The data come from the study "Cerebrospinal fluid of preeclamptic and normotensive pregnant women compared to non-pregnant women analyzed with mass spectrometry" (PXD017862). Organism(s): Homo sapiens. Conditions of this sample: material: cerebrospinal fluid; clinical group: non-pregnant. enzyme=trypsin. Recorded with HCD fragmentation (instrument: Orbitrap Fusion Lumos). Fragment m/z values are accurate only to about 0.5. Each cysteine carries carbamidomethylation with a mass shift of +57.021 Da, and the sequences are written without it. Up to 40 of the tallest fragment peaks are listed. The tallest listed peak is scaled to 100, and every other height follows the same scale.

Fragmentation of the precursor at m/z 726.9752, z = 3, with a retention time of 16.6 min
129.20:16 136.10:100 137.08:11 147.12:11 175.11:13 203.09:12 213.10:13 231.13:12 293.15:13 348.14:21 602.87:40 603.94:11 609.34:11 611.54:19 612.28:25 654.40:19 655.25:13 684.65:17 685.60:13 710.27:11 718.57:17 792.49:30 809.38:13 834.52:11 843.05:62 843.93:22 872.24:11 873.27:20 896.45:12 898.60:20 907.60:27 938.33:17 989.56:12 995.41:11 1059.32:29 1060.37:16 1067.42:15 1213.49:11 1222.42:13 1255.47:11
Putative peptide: DSYETSQLDDQ(+0.98)SAETHSHK
Confidence: moderate, 80%
Other possibilities: DSYETSQ(+0.98)LDDQSAETHSHK - very low, 15%
Species: Homo sapiens
Assigned peaks under the best match: y1 +K 147.12, y5 609.34, y7 +AE 809.38, y8 +S 896.45, y11 +DDQ(+0.98) 1255.47, y12(2+) +L 684.65, y14(2+) +SQ 792.49, y15(2+) +T 843.05, y16(2+) +E 907.60, b2 +DS 203.09, y1-H2O 129.20, y16-H2O(2+) 898.60, b3-H2O 348.14, a2 175.11, imm. Y 136.10